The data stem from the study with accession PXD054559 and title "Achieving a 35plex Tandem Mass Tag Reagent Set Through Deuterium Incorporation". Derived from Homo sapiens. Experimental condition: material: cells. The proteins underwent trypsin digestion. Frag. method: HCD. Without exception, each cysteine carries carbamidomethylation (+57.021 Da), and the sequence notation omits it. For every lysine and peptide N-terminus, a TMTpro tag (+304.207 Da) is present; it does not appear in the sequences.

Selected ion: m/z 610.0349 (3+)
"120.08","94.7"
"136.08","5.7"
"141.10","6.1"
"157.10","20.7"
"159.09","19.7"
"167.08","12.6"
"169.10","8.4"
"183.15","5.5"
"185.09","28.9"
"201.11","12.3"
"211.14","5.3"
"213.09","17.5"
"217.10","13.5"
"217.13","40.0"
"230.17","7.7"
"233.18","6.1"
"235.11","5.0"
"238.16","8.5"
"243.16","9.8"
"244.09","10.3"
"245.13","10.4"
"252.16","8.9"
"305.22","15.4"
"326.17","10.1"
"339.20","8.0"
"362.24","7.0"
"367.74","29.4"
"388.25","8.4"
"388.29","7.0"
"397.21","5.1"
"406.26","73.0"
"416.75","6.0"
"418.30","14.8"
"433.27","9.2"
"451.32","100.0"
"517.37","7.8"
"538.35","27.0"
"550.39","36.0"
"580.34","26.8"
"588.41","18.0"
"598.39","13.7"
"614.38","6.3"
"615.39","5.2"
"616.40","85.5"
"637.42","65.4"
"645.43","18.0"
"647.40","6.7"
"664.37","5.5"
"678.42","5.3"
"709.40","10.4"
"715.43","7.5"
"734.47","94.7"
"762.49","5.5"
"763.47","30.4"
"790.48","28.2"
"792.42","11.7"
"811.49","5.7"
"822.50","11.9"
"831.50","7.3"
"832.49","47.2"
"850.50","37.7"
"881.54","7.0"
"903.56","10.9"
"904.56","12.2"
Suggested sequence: TPIFSPFPSVK, confident
Modifications: only the fixed ones | Chemical formula: C76[13C]14H140N14[15N]4O21 | Calculated monoisotopic mass: 1827.0792 Da | Intensity explained: 68% | Cleavages seen: 9 of 10 | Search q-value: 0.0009 | Source protein: TBC1 domain family member 30 (TBC1D30, Q9Y2I9) | Residues: 869-879
Ions assigned: 120.08 [imm(F)], 157.10 [int(SP-CO)], 167.08 [int(SP-H2O)], 183.15 [int(PI-CO)], 185.09 [int(SP)], 211.14 [int(PI)], 217.10 [int(FS-H2O)], 217.13 [int(PF-CO)], 235.11 [int(FS)], 245.13 [int(PF)], 305.22 [tag ion], 367.74 [y4++], 406.26 [b1+], 451.32 [y1+], 550.39 [y2+], 588.41 [a3+], 598.39 [b3-H2O+], 616.40 [b3+], 637.42 [y3+], 734.47 [y4+], 763.47 [b4+], 832.49 [b5-H2O+], 850.50 [b5+], 881.54 [y5+]